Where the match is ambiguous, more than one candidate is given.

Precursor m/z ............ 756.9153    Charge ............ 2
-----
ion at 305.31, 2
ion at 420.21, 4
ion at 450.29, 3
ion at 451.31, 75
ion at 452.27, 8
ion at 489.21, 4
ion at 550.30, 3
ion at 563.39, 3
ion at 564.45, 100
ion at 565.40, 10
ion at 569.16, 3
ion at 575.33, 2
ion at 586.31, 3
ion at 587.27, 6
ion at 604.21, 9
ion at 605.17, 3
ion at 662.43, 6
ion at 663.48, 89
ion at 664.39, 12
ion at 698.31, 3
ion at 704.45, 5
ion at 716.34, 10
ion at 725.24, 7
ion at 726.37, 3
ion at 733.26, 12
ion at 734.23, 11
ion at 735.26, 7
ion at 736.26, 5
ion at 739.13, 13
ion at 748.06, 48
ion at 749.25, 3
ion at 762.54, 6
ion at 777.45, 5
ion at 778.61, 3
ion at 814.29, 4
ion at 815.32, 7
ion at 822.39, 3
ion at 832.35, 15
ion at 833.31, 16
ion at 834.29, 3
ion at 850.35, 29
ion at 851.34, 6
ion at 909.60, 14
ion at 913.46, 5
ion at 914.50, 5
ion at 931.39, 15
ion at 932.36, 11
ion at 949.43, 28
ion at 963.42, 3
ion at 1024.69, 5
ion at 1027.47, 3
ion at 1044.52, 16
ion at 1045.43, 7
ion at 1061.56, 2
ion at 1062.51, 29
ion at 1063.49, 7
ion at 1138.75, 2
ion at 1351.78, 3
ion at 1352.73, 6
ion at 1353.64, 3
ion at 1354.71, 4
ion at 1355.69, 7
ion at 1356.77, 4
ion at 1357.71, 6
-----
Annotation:
- 663.48: y_3
- 451.31: y_1
- 850.35: b_8
- 1062.51: b_10
- 949.43: b_9
- 833.31: b_8-NH3
- 1044.52: b_10-H2O
- 832.35: b_8-H2O
- 931.39: b_9-H2O
- 909.60: y_5
- 733.26: b_7-H2O
- 604.21: b_6
- 762.54: y_4
- 489.21: b_5
- 1354.71: y_9
Putative peptide: TGSENDFVVLK(tmtpro)
Confidence: high, 99%
Lower-ranked matches: none in contention
Precursor error: +0.3 ppm | Cleavages seen: 7 of 10 | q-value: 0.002 | Species: Homo sapiens

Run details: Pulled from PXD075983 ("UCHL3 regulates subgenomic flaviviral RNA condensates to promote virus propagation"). The sample is from Homo sapiens. Sample conditions: strain: HEK293; material: streptavidin pulldown of cell lysate; extract: biotinylated proteins (BASU proximity labelling, streptavidin enrichment); mixed conditions: ZIKV sfRNA-BoxB or control RNA motif, Zika virus or mock infection. Proteins were proteolysed with trypsin. Instrument = Q Exactive HF; fragmentation = CID.